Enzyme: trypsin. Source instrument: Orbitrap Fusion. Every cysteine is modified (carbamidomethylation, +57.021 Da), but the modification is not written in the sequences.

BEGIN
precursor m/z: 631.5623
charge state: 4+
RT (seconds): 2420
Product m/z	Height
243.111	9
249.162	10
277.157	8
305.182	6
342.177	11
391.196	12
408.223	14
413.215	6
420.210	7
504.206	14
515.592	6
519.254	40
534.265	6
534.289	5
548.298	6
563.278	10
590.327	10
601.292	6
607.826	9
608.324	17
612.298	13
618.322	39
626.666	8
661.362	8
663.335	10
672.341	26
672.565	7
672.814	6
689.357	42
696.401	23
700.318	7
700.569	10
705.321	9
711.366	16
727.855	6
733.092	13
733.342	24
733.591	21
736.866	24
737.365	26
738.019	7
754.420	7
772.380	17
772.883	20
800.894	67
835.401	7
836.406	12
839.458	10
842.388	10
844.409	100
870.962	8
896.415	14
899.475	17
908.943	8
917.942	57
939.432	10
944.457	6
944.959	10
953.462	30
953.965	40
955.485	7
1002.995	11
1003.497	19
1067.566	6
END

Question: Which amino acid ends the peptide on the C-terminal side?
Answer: Residue: lysine (K).

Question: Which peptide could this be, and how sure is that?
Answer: YINQVAFSGAEEFLDKYKDSAK
Confidence: 99%
Alternatives: -

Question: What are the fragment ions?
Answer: a2 249.162; b2 277.157; y3 305.182; int(NQV) 342.177; b3 391.196; int(NQVA) 413.215; y4 420.210; b4 519.254; y14+++ 534.265; y9++ 534.289; y5 548.298; y15+++ 563.278; a5 590.327; b5-NH3 601.292; y10++ 607.826; y16+++ 612.298; b5 618.322; a6 661.362; y11-H2O++ 663.335; y11++ 672.341; b6 689.357; y6 711.366; y12-H2O++ 727.855; y12++ 736.866; y12++ isotope 737.365; y13++ 772.380; y13++ isotope 772.883; y14++ 800.894; y15-H2O++ 835.401; y7 839.458; y15++ 844.409; y16-H2O++ 908.943; y16++ 917.942; y17-H2O++ 944.457; y17-NH3++ 944.959; y17++ 953.462; y17++ isotope 953.965; y18++ 1002.995; y18++ isotope 1003.497; y9 1067.566

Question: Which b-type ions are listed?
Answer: b2, b3, b4, b5 and b6.

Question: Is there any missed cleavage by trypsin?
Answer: 2, after K16 and K18.

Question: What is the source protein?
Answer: Heat shock protein Hsp90 (NU08_4368, A0A444VSM1, Flavobacterium anhuiense), residues 101 to 122 (other genes whose proteins hold it: 1).